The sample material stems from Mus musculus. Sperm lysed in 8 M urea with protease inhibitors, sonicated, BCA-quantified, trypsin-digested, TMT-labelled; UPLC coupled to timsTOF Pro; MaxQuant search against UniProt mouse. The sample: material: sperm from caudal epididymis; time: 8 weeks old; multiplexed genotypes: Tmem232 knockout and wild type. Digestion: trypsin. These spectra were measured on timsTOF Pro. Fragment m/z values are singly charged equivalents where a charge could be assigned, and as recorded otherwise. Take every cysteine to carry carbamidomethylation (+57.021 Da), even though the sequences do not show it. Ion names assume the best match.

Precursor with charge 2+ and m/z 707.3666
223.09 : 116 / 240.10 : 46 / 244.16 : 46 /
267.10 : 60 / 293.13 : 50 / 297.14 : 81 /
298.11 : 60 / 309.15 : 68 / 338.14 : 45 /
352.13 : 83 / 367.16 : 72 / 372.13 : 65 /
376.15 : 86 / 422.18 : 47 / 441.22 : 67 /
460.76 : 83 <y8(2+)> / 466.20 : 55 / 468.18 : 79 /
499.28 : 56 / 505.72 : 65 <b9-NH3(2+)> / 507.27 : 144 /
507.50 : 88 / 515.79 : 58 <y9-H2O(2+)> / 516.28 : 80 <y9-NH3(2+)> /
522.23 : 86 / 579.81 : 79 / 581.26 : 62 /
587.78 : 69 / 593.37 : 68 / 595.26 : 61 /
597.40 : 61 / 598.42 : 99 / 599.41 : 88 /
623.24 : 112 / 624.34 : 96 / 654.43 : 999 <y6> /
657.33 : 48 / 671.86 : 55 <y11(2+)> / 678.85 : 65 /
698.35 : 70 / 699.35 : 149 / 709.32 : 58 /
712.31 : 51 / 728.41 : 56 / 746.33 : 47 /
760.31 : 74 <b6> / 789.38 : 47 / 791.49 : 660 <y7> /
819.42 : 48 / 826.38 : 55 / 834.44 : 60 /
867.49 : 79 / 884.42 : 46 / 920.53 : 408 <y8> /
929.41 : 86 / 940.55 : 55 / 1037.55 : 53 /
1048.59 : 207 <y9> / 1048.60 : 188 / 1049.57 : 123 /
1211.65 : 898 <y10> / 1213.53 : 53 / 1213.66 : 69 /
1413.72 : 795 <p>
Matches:
1. AMYQEHGPLLVR 99%
Formula: C63H100N18O17S; Calculated monoisotopic mass: 1412.7235 Da; Error: -3.4 ppm; Share of listed intensity explained: 54%; Cleavages seen: 6 of 11; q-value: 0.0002; Protein match: Actin-like protein 10 (Actl10, A2AKE7); Taxon: Mus musculus